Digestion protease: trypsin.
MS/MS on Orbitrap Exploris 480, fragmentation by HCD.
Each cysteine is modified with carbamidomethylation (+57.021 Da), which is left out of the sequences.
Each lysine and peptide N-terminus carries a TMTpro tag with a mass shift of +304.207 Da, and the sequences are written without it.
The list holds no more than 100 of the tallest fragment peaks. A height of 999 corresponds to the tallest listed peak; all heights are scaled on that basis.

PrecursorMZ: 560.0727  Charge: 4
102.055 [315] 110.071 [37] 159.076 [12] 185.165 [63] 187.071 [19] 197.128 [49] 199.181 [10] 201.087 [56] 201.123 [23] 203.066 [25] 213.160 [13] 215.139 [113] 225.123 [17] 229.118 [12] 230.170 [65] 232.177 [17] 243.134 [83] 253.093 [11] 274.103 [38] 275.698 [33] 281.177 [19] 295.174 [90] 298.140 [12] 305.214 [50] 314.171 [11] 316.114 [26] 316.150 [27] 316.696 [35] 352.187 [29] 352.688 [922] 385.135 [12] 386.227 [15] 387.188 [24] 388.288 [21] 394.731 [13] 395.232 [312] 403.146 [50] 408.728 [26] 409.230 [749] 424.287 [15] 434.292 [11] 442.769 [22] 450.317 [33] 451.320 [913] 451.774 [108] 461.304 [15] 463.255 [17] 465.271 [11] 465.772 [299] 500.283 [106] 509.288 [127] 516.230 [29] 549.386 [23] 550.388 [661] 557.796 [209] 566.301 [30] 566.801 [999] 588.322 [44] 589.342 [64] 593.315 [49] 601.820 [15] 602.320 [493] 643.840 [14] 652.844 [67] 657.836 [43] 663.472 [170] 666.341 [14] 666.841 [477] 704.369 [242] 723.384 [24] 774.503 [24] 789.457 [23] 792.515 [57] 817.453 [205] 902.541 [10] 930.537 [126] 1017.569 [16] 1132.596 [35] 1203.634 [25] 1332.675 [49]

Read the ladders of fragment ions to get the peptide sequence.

With a charge of 4+, the precursor at m/z 560.0727 amounts to 2236.262 Da as a neutral molecule.

y ladder, read from the C-terminal end, beginning with water plus a proton (19.018):
y1 451.320: +432.302 = K(+304.21)
y2 550.388: +99.068 = V
y3 663.472: +113.084 = L/I
y4 792.515: +129.043 = E
Last y -> MH+ (whole peptide): 1444.75 = residues not identified by this step

b series, N-terminal end first, starting from the mass of a proton (1.007):
b2 589.342: +588.335 = possibly F + H, after taking off the terminal +304.21 (order not shown)
b3 704.369: +115.027 = D
b4 817.453: +113.084 = L/I
b5 930.537: +113.084 = L/I
b6 1017.569: +87.032 = S
b7 1132.596: +115.027 = D
b8 1203.634: +71.038 = A
b9 1332.675: +129.041 = E

Across the two ladders, b 1332.675 to the complement of y 792.515: 113.09 = L/I

Together the steps give (588.335 Da)DLLSDAELELVK, with each open stretch written as its mass. Any L could be I.

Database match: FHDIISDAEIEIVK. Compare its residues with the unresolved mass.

588.335 Da is [TMTpro]-FH, whose residues add up to 588.334.
Its calculated mass is 2236.260 Da, and the precursor gives 2236.262.

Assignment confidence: 99%
Assignments: 102.055 is immonium E; 110.071 is immonium H; 159.076 is int(DA-CO); 185.165 is int(IV-CO); 187.071 is int(DA); 201.087 is int(AE); 201.123 is int(IS); 203.066 is int(SD); 213.160 is int(IV); 215.139 is int(EI-CO); 225.123 is int(EI-H2O); 229.118 is int(DI); 243.134 is int(EI); 253.093 is int(HD); 274.103 is int(SDA); 275.698 is y2²⁺; 295.174 is b2²⁺; 298.140 is int(ISD-H2O); 305.214 is cleaved tag; 314.171 is int(AEI); 316.114 is int(DAE); 316.150 is int(ISD); 352.688 is b3²⁺; 387.188 is int(ISDA); 403.146 is int(SDAE); 409.230 is b4²⁺; 424.287 is a1; 434.292 is y1-NH3; 451.320 is y1; 465.772 is b5²⁺; 500.283 is b6-H2O²⁺; 509.288 is b6²⁺; 550.388 is y2; 557.796 is b7-H2O²⁺; 566.801 is b7²⁺; 589.342 is b2; 593.315 is b8-H2O²⁺; 602.320 is b8²⁺; 657.836 is b9-H2O²⁺; 663.472 is y3; 666.841 is b9²⁺; 704.369 is b3; 723.384 is b10²⁺; 774.503 is y4-H2O; 789.457 is a4; 792.515 is y4; 817.453 is b4; 902.541 is a5; 930.537 is b5; 1017.569 is b6; 1132.596 is b7; 1203.634 is b8; 1332.675 is b9